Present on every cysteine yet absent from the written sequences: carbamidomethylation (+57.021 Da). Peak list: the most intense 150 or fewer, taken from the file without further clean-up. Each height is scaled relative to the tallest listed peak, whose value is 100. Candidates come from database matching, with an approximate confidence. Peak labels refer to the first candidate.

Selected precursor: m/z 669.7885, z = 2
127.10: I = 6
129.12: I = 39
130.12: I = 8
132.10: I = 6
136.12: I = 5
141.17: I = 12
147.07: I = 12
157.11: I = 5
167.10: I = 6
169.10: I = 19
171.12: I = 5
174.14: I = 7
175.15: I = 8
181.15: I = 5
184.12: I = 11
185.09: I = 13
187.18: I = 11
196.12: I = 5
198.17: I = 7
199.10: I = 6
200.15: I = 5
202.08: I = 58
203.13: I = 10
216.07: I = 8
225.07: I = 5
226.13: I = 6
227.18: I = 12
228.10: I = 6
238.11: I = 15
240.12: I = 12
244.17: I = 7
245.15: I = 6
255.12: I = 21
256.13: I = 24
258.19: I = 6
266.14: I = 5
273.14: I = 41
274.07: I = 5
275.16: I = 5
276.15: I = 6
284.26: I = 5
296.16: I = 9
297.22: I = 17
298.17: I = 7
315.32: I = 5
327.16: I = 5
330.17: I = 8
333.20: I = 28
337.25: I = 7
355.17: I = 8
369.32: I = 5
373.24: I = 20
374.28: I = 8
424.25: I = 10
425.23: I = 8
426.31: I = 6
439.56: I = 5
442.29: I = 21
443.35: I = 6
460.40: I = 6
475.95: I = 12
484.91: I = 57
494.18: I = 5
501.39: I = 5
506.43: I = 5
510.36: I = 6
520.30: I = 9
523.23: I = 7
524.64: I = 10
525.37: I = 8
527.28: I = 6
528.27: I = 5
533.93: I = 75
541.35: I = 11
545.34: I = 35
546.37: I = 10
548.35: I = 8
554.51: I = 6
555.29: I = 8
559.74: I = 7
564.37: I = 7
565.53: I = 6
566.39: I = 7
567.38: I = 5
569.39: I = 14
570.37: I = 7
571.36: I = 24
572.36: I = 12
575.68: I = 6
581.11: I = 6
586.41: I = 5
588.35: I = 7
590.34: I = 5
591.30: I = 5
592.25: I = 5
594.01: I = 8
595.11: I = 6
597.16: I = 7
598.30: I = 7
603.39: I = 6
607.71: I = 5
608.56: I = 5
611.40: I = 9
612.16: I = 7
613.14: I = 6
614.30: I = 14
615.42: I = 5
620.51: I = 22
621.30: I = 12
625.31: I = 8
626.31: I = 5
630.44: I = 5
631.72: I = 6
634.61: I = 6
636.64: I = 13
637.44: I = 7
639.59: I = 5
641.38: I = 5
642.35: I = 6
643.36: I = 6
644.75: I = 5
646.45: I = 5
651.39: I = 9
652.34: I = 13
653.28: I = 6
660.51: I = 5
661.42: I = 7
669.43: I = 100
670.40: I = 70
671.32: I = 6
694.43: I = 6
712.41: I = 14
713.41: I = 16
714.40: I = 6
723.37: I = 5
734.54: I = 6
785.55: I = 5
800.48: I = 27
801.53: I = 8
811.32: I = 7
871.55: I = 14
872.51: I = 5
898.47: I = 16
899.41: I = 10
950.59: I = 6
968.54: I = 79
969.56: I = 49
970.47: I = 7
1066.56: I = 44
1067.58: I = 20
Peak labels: 175.15: y1 +R, 276.15: y2 +T, 333.20: y3 +G, 545.34: y5 +PD, 712.41: y6 +S[Phospho], 811.32: y7 +V, 898.47: y8 +S, 1066.56: y10 +PA, 533.93: y10++, 569.39: y11++ +A, 202.08: b2 +NS, 273.14: b3 +A, 258.19: y2-H2O, 315.32: y3-H2O, 527.28: y5-H2O, 614.30: y6-H3PO4, 713.41: y7-H3PO4, 800.48: y8-H3PO4, 871.55: y9-H3PO4, 968.54: y10-H3PO4, 484.91: y10-H3PO4++, 184.12: b2-H2O, 185.09: b2-NH3, 255.12: b3-H2O, 256.13: b3-NH3, 424.25: b5-NH3, 510.36: b6-H2O, 174.14: a2, 546.37: y5 iso1, 615.42: y6-H3PO4 iso1, 714.40: y7-H3PO4 iso1, 801.53: y8-H3PO4 iso1, 872.51: y9-H3PO4 iso1, 899.41: y8 iso1, 1067.58: y10 iso1
Leading candidate: NSAPASVS[Phospho]PDGTR
Posterior probability: 99%
Modified residues: phosphorylation on S8
Elemental formula: C50H84N17O24P
Mass error: +0.9 ppm
Intensity explained: 39%
Bond coverage: 9 of 12
Protein: Dedicator of cytokinesis protein 4 (DOCK4, Q8N1I0)
Protein's organism: Homo sapiens
Observed mass: 1337.562 Da
Order not fixed by the main ion series: N1-S2, P4-A5, P9-D10

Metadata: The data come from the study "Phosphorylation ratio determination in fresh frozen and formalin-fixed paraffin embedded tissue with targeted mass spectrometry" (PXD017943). Sample origin: Homo sapiens. Sample conditions: material: fresh frozen brain tissue; clinical group: normal brain. The mass spectrometer used for acquisition was Orbitrap Fusion Lumos. MS2 resolution: low (0.5 m/z tolerance).